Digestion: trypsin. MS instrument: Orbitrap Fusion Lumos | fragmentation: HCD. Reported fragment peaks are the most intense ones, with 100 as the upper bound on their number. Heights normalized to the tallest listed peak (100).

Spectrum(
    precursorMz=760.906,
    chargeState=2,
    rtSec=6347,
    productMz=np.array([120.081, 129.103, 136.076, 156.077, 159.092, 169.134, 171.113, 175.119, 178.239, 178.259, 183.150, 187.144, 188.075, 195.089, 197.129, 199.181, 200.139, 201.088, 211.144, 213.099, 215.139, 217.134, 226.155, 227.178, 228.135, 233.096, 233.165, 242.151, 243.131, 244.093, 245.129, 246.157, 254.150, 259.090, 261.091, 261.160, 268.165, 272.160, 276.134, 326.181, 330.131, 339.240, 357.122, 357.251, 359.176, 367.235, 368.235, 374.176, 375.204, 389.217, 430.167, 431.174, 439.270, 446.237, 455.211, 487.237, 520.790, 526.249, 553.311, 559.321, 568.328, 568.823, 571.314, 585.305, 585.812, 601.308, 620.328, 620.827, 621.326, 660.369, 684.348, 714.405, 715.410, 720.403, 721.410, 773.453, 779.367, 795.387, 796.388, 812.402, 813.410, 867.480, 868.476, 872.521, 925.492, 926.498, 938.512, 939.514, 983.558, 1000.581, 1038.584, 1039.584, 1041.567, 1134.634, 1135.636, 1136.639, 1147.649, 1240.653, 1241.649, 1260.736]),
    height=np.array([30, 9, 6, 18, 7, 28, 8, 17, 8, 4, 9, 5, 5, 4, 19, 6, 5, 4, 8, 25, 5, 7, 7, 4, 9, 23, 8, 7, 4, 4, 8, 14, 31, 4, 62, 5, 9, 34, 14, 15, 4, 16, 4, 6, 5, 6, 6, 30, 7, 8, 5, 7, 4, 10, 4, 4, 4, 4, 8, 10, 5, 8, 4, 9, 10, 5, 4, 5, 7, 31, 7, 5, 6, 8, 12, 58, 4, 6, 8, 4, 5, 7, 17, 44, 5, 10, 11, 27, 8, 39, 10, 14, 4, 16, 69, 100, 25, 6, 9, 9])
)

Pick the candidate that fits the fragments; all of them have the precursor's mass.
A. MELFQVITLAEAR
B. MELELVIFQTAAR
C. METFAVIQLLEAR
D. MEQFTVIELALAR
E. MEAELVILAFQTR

MELFQVITLAEAR, choice A. Ion types: b and y; matched: 12 for A, 6 for B, 5 for C, 4 for D and 3 for E.

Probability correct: 90%
Marked peaks:
- 120.081: immonium F
- 175.119: y1
- 233.096: a2
- 246.157: y2
- 261.091: b2
- 374.176: b3
- 375.204: FQV internal
- 389.217: LFQ internal
- 446.237: y4
- 559.321: y5
- 660.369: y6
- 773.453: y7
- 872.521: y8
- 983.558: y9-NH3
- 1000.581: y9
- 1147.649: y10
- 1260.736: y11